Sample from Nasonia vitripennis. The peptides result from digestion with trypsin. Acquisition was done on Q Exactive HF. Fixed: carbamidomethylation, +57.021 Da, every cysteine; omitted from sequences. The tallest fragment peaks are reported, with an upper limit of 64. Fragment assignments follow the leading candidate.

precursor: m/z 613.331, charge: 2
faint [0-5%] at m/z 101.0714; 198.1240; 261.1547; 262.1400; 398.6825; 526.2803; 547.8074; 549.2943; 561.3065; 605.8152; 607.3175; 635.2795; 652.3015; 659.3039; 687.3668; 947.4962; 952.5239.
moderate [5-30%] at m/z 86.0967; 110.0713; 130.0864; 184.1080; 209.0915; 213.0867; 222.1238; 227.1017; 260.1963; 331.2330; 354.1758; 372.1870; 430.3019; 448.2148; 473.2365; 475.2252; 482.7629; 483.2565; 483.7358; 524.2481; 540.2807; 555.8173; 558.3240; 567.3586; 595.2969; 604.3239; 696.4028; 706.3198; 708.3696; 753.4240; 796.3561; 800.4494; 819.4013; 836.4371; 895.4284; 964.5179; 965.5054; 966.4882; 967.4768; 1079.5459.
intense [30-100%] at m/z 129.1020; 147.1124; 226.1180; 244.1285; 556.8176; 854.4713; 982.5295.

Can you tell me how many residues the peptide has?
It contains 11 residues.

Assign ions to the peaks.
86.0967 -> L/I immonium, 101.0714 -> Q immonium, 110.0713 -> H immonium, 129.1020 -> y1-18, 130.0864 -> y1-17, 147.1124 -> y1, 226.1180 -> b2-18, 227.1017 -> b2-17, 244.1285 -> b2, 260.1963 -> y2, 331.2330 -> y3, 354.1758 -> b3-18, 372.1870 -> b3, 398.6825 -> b7(2+), 430.3019 -> y4, 448.2148 -> b8(2+), 473.2365 -> b4, 475.2252 -> b9-17(2+), 482.7629 -> y9-18(2+), 483.2565 -> y9-17(2+), 483.7358 -> b9(2+), 540.2807 -> b10(2+), 555.8173 -> y10(2+), 567.3586 -> y5, 604.3239 -> precursor-18(2+), 659.3039 -> b6, 696.4028 -> y6, 753.4240 -> y7, 796.3561 -> b7, 854.4713 -> y8, 895.4284 -> b8, 964.5179 -> y9-18, 965.5054 -> y9-17, 982.5295 -> y9, 1079.5459 -> b10

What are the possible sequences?
DKQTGEHVAIK - 99%